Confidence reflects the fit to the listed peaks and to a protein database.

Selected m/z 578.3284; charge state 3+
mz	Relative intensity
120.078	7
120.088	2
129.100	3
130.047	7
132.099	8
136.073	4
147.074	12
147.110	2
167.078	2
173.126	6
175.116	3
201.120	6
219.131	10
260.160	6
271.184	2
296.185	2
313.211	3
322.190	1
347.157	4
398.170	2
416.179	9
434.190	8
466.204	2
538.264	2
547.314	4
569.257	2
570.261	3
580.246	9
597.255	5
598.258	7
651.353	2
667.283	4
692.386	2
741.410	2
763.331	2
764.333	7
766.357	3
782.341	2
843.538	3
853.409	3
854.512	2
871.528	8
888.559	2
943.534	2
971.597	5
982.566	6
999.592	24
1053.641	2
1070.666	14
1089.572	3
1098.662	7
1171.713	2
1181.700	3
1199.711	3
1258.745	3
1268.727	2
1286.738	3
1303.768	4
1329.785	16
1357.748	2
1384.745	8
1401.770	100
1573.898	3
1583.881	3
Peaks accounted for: 1401.770 [b13] | 999.592 [b9] | 1070.666 [a10] | 1384.745 [b13-NH3] | 871.528 [b8] | 1098.662 [b10] | 982.566 [b9-NH3] | 971.597 [a9] | 547.314 [b5-NH3] | 1286.738 [b12] | 1199.711 [b11] | 313.211 [b2] | 843.538 [a8] | 1583.881 [b15-H2O] | 1181.700 [b11-H2O] | 1258.745 [a12] | 1171.713 [a11] | 692.386 [b13-H2O^2] | 296.185 [b2-NH3] | 1268.727 [b12-H2O] | 854.512 [b8-NH3] | 741.410 [b7-NH3] | 322.190 [b6-H2O^2]
Shortlist:
#1 RRPPGPPLQVTSDLSL: very strong, 99%
Modified residues: none | Chemical formula: C76H129N23O23 | Theoretical neutral mass: 1731.9632 Da | Precursor error: +0.1 ppm | Explained intensity: 53% | Bonds covered: 7 of 15 | From protein: Isoform 2 of Formin-like protein 1 (FMNL1, O95466-2) | Position in protein: 1089-1104 | Species: Homo sapiens | Measured neutral mass: 1731.963 Da | Residues the ladder does not order: P3-L8, L14-L16

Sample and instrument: In terms of species, the sample is from Homo sapiens. Digestion was done with trypsin. Instrument: Q Exactive. Fragment m/z values are singly charged equivalents where a charge could be assigned, and as recorded otherwise.